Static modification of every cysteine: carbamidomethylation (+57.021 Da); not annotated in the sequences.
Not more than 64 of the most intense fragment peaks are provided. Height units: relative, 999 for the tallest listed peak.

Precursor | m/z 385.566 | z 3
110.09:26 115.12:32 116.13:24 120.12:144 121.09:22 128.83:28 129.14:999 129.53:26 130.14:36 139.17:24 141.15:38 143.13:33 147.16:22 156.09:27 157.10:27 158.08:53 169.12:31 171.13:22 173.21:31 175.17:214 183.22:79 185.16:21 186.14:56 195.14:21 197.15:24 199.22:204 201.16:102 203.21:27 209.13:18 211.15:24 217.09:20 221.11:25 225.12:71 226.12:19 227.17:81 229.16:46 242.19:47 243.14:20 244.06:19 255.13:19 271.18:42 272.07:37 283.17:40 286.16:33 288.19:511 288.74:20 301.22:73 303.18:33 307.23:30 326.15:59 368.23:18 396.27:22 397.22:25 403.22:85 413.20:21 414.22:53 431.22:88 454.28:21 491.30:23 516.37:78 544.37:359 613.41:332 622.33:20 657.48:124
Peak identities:
- y1 +R, 175.17
- y2 +L, 288.19
- y3 +D, 403.22
- y4 +L, 516.37
- y5 +P, 613.41
- y5^2, 307.23
- b2 +GK, 186.14
- b3 +D, 301.22
- b4 +L, 414.22
- y1-18, 157.10
- b2-17, 169.12
- b3-18, 283.17
- b4-18, 396.27
- b4-17, 397.22
Candidate: GKDLKPLDLR
Confidence: 99%
Mods: none
Formula: C51H91N15O15
Intensity explained: 32%
Organism: Prymnesium parvum
Residues the ladder does not order: G1-K2

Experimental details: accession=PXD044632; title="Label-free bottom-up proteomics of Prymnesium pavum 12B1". This one is from Prymnesium parvum. Recorded for this sample: strain: 12B1; material: lyophilized cell pellet; extract: tryptic peptides (urea/SDS lysate). Proteins were subjected to digestion with trypsin. Data were collected with HCD fragmentation on Orbitrap Fusion. Fragments were measured at unit resolution, so match them within 0.5 m/z.